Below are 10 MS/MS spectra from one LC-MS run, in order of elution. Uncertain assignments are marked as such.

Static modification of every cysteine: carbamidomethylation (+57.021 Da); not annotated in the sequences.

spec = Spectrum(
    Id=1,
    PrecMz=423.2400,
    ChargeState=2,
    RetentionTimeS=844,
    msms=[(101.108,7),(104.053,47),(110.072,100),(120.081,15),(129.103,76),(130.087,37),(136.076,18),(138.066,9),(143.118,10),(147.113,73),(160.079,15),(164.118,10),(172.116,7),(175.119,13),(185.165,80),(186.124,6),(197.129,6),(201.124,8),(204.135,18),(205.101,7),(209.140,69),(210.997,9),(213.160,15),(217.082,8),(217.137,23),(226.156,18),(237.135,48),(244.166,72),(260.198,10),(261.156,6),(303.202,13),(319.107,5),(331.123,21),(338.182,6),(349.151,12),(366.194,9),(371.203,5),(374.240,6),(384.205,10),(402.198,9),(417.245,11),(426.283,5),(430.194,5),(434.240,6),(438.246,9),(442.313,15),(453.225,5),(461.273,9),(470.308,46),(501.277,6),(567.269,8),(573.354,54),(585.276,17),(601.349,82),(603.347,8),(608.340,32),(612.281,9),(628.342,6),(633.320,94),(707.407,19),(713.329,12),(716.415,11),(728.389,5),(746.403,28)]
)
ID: HVFSNLK as its M+1 isotope
Confidence: 0.50
Also possible: HVFSNIK as its M+1 isotope 0.50
The I/L forms fit the peaks equally well.
Identified fragments for the leading candidate:
110.072: immonium H
129.103: y1-18
147.113: y1
209.140: a2
237.135: b2
130.087: y1-17
608.340: y5
707.407: y6
585.276: b5
120.081: immonium F
349.151: FSN internal
260.198: y2
384.205: b3
461.273: y4
366.194: b3-18
567.269: b5-18
101.108: immonium K
374.240: y3
453.225: b4-18

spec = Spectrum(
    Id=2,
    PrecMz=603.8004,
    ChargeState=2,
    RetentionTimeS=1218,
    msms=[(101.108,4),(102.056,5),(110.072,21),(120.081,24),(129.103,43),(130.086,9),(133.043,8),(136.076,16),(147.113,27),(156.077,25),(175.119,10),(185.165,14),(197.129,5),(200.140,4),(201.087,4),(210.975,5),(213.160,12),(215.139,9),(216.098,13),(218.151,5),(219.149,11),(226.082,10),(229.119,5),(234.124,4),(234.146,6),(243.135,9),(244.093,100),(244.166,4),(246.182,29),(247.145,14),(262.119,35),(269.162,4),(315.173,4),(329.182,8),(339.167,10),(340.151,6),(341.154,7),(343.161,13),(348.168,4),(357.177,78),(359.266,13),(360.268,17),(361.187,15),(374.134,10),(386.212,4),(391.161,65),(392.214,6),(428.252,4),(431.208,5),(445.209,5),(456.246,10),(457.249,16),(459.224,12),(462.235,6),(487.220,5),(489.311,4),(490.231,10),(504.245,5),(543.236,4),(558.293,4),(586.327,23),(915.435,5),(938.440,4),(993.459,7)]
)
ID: KYGTTLCNLH
Confidence: 0.70
Identified fragments:
156.077: y1
110.072: immonium H
136.076: immonium Y
133.043: immonium C(cam)
915.435: y8
269.162: y2
938.440: b8
543.236: y4
101.108: a1

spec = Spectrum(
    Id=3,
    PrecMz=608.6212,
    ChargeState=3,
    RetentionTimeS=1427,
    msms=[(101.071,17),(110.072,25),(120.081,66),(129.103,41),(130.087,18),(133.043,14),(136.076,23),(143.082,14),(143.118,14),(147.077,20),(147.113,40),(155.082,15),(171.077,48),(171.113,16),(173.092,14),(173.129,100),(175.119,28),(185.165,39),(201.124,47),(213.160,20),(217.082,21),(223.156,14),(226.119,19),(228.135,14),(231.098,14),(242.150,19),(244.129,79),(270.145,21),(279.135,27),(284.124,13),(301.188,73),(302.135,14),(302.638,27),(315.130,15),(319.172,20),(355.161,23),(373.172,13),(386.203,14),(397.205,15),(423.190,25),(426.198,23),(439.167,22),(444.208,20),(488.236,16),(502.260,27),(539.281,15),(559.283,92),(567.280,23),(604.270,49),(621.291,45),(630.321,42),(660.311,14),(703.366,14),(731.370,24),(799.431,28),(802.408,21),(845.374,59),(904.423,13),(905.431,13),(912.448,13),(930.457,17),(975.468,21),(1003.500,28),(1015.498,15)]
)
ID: LSSSSNNGFGAATAGGGSPGK
Confidence: 0.90
Cleavages seen: 9 of 20
Identified fragments:
173.129: a2
559.283: y7
244.129: AAT internal
301.188: y3
120.081: immonium F
201.124: b2
630.321: y8
129.103: y1-18
147.113: y1
502.260: y6
731.370: y9
270.145: b3-18
802.408: y10
444.208: b5-18
226.119: AAT-18 internal
130.087: y1-17
930.457: y12
912.448: y12-18

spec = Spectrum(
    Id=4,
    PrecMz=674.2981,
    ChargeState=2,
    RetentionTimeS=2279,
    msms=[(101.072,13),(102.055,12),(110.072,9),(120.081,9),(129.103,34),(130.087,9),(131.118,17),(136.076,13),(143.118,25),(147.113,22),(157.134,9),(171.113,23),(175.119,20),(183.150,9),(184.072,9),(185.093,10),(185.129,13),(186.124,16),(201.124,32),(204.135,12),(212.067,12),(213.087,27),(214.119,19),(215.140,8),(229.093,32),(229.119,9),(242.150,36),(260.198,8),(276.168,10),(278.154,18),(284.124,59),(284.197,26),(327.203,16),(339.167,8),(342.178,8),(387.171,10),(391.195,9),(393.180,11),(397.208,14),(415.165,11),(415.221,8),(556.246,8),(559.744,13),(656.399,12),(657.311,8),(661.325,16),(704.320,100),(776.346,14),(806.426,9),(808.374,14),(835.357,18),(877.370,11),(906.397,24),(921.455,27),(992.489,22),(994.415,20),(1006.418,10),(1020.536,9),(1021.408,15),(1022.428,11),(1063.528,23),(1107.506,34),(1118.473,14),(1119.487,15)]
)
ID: DLPDAMPTDSER as its M+1 isotope
Confidence: 0.99
Cleavages seen: 7 of 11
Identified fragments:
704.320: y6
284.124: PDA internal
201.124: a2
906.397: y8
175.119: y1
835.357: y7
1021.408: y9
1118.473: y10
397.208: LPDA internal
559.744: y10(2+)
102.055: immonium E
415.165: PDAM internal
229.119: b2
391.195: y3

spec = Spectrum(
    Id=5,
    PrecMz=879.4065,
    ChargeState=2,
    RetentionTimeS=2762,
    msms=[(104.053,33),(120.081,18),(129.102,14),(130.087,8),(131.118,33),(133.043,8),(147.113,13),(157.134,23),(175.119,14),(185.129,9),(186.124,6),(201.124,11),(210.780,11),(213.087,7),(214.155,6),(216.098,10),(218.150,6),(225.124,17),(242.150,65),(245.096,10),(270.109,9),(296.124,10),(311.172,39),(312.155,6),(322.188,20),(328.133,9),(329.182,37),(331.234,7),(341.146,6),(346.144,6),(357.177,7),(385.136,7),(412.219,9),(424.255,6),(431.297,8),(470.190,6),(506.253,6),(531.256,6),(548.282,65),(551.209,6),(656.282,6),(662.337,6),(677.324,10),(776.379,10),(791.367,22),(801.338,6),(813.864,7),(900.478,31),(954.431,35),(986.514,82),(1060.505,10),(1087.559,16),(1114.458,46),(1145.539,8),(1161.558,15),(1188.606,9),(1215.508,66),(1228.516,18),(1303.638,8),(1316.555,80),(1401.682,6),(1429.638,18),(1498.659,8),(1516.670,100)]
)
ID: IQSLTTCYNEPEFR
Confidence: 0.99
Cleavages seen: 11 of 13
Identified fragments:
1516.670: y12
1316.555: y10
1215.508: y9
242.150: b2
548.282: y4
1114.458: y8
311.172: b3-18
329.182: b3
954.431: y7
791.367: y6
322.188: y2
1429.638: y11
120.081: immonium F
225.124: b2-17
175.119: y1
201.124: SL internal
677.324: y5
216.098: QS internal
133.043: immonium C(cam)
1498.659: y12-18
813.864: y13-18(2+)
312.155: b3-17
214.155: a2
424.255: b4-18
470.190: NEPE internal
531.256: y4-17
341.146: NEP internal

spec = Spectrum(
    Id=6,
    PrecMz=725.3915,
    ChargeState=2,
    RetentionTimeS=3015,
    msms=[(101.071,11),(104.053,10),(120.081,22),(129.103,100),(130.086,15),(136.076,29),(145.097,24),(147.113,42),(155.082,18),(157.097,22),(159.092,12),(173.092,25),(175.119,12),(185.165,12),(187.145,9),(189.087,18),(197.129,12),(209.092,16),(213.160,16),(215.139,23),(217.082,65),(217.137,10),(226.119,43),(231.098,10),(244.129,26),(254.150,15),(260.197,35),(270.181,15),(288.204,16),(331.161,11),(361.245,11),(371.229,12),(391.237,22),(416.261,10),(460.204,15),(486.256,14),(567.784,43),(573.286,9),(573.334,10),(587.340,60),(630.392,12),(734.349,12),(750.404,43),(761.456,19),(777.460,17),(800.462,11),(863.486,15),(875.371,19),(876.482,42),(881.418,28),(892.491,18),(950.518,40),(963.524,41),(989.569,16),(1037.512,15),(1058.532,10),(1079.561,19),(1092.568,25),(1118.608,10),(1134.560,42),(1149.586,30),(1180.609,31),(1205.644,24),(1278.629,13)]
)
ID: KDLRICNGTIMK as its M+1 isotope
Confidence: 0.25
Also possible: TDLKPSSSELPFK as its M+1 isotope 0.25
More than one sequence is compatible with the scan.
Identified fragments for the leading candidate:
129.103: y1-18
226.119: b2-18
147.113: y1
244.129: b2
1092.568: y9
1205.644: y10
391.237: y3
130.086: y1-17
104.053: immonium M
1058.532: b9

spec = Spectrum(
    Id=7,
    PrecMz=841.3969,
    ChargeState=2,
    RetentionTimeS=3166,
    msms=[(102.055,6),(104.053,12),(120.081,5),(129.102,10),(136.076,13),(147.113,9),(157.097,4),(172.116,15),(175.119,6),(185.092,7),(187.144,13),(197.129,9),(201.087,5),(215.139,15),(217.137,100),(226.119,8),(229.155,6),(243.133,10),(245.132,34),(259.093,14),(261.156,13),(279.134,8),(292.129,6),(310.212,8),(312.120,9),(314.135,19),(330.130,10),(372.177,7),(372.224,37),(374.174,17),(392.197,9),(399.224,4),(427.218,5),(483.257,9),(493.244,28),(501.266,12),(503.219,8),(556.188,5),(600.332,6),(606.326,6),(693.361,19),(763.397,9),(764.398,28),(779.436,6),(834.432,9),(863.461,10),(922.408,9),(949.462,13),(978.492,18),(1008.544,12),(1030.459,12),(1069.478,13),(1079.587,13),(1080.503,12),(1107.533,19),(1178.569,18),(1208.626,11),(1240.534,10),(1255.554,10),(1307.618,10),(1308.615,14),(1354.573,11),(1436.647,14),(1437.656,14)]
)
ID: MIEEAEDVASITMNK as its M+1 isotope
Confidence: 0.99
Cleavages seen: 13 of 14
Identified fragments:
217.137: a2
245.132: b2
493.244: y4
764.398: y7
693.361: y6
1107.533: y10
978.492: y9
1178.569: y11
374.174: b3
215.139: IT internal
1437.656: y13 iso1
259.093: EE internal
1436.647: y13
1308.615: y12 iso1
261.156: y2
187.144: IT-28 internal
104.053: immonium M
243.133: IE internal
129.102: y1-18
1307.618: y12
330.130: EEA internal
863.461: y8
197.129: IT-18 internal
147.113: y1
392.197: y3
312.120: EEA-18 internal
503.219: b4
372.177: IEE internal
102.055: immonium E
606.326: y5
201.087: EA internal

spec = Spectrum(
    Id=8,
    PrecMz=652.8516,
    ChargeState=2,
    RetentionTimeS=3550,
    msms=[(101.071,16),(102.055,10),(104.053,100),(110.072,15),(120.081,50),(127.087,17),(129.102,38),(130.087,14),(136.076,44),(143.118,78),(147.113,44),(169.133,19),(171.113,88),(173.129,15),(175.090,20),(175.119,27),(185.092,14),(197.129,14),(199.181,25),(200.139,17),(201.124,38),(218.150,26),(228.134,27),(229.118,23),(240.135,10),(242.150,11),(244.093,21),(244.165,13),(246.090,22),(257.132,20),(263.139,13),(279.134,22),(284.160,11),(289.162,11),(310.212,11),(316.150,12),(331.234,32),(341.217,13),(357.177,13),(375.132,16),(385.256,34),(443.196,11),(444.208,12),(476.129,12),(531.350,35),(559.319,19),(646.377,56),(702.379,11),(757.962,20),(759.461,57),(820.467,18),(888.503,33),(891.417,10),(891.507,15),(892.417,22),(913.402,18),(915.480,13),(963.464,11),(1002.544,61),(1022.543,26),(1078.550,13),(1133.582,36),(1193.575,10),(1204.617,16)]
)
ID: VAMNELDSILAK as its M+1 isotope
Confidence: 0.99
Cleavages seen: 10 of 11
Identified fragments:
104.053: immonium M
171.113: b2
143.118: a2
1002.544: y9
759.461: y7
646.377: y6
147.113: y1
201.124: y2-17
129.102: y1-18
1133.582: y10
531.350: y5
888.503: y8
331.234: y3
218.150: y2
229.118: LD internal
246.090: MN internal
244.093: NE internal
200.139: y2-18
375.132: MNE internal
1204.617: y11
130.087: y1-17
357.177: NEL internal
316.150: LDS internal
102.055: immonium E

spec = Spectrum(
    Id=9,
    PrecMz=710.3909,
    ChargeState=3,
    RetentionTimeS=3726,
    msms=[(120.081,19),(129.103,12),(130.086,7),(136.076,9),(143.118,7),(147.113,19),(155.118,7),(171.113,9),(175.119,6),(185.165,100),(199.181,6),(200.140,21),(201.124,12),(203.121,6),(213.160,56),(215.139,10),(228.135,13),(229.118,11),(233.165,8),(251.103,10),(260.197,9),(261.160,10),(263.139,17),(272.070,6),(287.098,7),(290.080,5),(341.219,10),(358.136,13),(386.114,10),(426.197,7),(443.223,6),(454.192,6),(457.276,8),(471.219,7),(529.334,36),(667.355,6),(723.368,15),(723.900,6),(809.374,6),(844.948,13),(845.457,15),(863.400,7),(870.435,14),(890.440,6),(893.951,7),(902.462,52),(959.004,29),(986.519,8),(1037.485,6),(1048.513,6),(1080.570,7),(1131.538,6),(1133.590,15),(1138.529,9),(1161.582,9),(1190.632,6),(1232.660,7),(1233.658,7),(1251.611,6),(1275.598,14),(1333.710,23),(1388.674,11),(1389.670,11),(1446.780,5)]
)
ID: LVIN[+0.9840]GNAITVFGERDPTAIK
Confidence: 0.85
Cleavages seen: 11 of 19
Identified fragments:
185.165: a2
213.160: b2
902.462: y17(2+)
529.334: y5
959.004: y18(2+)
1333.710: y12
120.081: immonium F
147.113: y1
1133.590: y10
845.457: y16(2+) iso1
844.948: y16(2+)
358.136: N[+0.9840]GNA internal
129.103: y1-18
201.124: TV internal
229.118: IN[+0.9840] internal
215.139: IT internal
260.197: y2
986.519: y9
287.098: N[+0.9840]GN internal
1233.658: y11 iso1
893.951: y17-17(2+)
1232.660: y11
130.086: y1-17
667.355: y12(2+)
723.900: y13(2+)
1446.780: y13

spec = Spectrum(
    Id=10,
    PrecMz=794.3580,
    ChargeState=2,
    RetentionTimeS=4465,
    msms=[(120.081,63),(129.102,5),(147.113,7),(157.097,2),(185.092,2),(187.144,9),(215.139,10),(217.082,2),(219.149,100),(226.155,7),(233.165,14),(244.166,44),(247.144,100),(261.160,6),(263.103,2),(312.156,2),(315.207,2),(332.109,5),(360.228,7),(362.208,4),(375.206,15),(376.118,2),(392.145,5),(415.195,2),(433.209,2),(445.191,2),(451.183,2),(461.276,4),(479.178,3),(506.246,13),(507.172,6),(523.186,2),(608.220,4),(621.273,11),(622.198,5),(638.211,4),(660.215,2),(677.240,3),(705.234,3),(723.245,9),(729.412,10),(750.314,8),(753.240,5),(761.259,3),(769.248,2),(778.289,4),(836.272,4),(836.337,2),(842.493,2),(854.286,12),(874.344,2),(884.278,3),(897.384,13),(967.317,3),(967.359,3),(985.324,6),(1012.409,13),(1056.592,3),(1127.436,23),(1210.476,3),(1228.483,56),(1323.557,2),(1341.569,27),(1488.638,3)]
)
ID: VFITDN[+0.9840]FEDMMPK
Confidence: 0.99
Cleavages seen: 12 of 12
Identified fragments:
247.144: b2
219.149: a2
120.081: immonium F
1228.483: y10
244.166: y2
1341.569: y11
1127.436: y9
375.206: y3
233.165: FI-28 internal
1012.409: y8
506.246: y4
897.384: y7
621.273: y5
215.139: IT internal
187.144: IT-28 internal
750.314: y6
226.155: y2-18
360.228: b3
147.113: y1
261.160: FI internal
507.172: DN[+0.9840]FE internal
392.145: N[+0.9840]FE internal
129.102: y1-18
332.109: TDN[+0.9840] internal
362.208: FIT internal
461.276: b4
1210.476: y10-18
1488.638: y12
479.178: TDN[+0.9840]F internal
445.191: ITDN[+0.9840] internal
376.118: EDM internal
1323.557: y11-18
217.082: TD internal
523.186: FEDM internal
263.103: N[+0.9840]F internal

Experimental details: Peptides were produced with trypsin as the protease. Spectra from Q Exactive HF.